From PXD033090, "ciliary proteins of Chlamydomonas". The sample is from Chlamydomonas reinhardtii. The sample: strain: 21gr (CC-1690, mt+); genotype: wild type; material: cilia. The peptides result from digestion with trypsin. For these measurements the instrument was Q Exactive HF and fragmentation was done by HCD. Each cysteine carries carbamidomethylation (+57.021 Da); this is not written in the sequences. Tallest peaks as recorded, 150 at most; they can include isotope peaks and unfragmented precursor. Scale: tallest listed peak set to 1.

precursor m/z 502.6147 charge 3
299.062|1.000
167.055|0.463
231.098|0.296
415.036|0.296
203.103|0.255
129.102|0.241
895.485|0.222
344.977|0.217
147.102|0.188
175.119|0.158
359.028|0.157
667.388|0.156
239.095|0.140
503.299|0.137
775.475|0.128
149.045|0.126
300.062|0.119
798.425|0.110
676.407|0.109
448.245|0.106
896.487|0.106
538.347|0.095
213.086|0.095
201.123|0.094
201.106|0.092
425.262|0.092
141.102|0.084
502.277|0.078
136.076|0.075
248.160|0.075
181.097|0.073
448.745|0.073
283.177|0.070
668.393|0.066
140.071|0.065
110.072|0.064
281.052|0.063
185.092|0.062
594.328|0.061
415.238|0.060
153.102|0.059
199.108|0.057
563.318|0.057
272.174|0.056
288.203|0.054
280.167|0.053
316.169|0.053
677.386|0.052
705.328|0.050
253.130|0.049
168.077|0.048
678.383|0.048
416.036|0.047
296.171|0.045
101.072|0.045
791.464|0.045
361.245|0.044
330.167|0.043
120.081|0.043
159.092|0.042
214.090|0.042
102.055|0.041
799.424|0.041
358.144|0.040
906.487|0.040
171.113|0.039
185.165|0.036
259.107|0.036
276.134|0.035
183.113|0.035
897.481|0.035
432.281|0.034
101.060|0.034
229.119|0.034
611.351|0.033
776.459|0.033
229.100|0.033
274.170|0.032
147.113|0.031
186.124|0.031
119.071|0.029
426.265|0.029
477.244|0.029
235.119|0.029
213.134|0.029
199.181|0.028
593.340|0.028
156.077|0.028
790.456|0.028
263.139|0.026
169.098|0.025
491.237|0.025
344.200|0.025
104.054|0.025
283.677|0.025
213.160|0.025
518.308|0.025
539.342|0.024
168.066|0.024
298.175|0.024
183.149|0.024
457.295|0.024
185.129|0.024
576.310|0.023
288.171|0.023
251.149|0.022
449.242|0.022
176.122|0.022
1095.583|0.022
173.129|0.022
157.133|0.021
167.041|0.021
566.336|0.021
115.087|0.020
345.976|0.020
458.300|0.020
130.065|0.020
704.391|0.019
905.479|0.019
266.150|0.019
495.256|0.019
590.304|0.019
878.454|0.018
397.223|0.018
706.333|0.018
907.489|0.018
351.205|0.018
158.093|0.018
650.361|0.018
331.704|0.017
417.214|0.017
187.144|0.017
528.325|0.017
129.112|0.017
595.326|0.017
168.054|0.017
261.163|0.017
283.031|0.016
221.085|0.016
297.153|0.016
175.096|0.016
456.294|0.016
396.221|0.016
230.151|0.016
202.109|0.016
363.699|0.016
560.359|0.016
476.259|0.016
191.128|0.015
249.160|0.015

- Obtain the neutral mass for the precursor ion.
  1504.822 Da [(m/z − 1.00728) × 3].

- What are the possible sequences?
  QGKPTVPMELHLR
P(correct): 0.99

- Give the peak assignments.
  175.119 y1
288.203 y2
425.262 y3
213.134 y3^2+
538.347 y4
667.388 y5
798.425 y6
895.485 y7
448.245 y7^2+
1095.583 y9
611.351 b6
261.163 y4-17^2+
650.361 y5-17
878.454 y7-17
168.077 b2-18
296.171 b3-18
297.153 b3-17
495.256 b5-17
593.340 b6-18
594.328 b6-17
101.072 a1
158.093 a2
102.055 immonium E
104.054 immonium M
110.072 immonium H
129.112 immonium R
176.122 y1 isotope
426.265 y3 isotope
448.745 y7^2+ isotope
595.326 b6-17 isotope
668.393 y5 isotope
799.424 y6 isotope
896.487 y7 isotope

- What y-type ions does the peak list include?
  y1, y2, y3, y4, y5, y6, y7 and y9.